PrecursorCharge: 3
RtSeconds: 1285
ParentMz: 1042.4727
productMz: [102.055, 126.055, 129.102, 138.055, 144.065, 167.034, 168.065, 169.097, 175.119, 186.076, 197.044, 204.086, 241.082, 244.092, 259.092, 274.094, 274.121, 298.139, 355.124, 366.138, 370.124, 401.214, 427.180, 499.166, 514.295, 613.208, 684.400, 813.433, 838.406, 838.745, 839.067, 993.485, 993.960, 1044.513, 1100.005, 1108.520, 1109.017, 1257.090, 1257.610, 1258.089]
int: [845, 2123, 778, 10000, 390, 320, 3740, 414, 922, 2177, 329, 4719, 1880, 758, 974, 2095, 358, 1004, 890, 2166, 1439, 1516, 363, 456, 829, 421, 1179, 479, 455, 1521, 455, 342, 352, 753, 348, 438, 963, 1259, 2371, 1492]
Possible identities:
  (pyro)-QEEENPAEETGEEKQDTQEKEGILPER: good, 90%
PTMs: cyclisation to pyroglutamate on the N-terminus; Molecular formula: C128H201N35O56; Share of listed intensity explained: 27%; Taxon: Homo sapiens; Precursor neutral mass: 3124.396 Da; Residues whose order the peaks leave open: Q1-E2, P6-E8, E9-T10, G11-K20, G22-I23, P25-E26
Peak identities:
imm E	102.055
y1	175.119
b2	241.082
PAE internal	298.139
b3	370.124
y3	401.214
PAEE internal	427.180
b4	499.166
y4	514.295
b5	613.208
y6	684.400
y7	813.433
y17²⁺	993.485
y19-NH3²⁺	1100.005
y19²⁺	1108.520
y19²⁺ isotope	1109.017
y22²⁺	1257.090

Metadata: Derived from Homo sapiens. The proteins were cleaved with trypsin. Tandem mass spectra were obtained by HCD.